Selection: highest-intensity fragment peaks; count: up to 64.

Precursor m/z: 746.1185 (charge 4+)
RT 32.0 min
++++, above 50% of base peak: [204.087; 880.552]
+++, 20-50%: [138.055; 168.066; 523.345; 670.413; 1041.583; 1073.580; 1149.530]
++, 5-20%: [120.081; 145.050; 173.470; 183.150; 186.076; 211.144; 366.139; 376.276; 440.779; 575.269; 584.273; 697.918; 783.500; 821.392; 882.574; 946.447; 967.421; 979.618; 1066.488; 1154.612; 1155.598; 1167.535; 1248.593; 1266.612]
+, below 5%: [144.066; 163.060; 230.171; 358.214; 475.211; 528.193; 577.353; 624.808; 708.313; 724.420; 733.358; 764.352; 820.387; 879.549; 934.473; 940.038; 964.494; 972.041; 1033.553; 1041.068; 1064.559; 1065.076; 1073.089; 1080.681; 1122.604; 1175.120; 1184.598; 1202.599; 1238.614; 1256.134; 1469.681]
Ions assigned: {"immonium F": 120.081, "HexNAc fragment": 138.055, "HexNAc fragment": 144.066, "HexNAc-2H2O": 168.066, "internal-PL-CO": 183.150, "HexNAc-H2O": 186.076, "HexNAc": 204.087, "internal-PL": 211.144, "tag ion": 230.171, "internal-PLF": 358.214, "HexHexNAc": 366.139, "y(1)": 376.276, "y(5)++": 440.779, "y(2)": 523.345, "Hex2HexNAc": 528.193, "y(3)": 670.413, "b(5)": 764.352, "y(4)": 783.500, "y(5)": 880.552, "b(7)-H2O": 946.447, "Y0++": 972.041, "y(6)": 979.618, "Y1++": 1073.580, "Y2++": 1175.120}
Sequences that fit:
1. [TMT6plex]-ANDSM[Oxidation]VTVPLFFK[TMT6plex] carrying about 1038 Da of N-glycan of unsettled composition 90%
Neutral mass: 2980.445 Da

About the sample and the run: The analysed material came from Chlamydomonas reinhardtii. The study examines extracellular vesicles released by the green microalga Chlamydomonas reinhardtii at different growth stages and under nitrogen depletion. EV proteomes were compared across logarithmic growth, nitrogen depletion and plateau (stationary) stage cultures, each in triplicate. Experimental condition: material: extracellular vesicles from culture medium. Protein cleavage by trypsin. Which instrument and fragmentation? Orbitrap Fusion and HCD.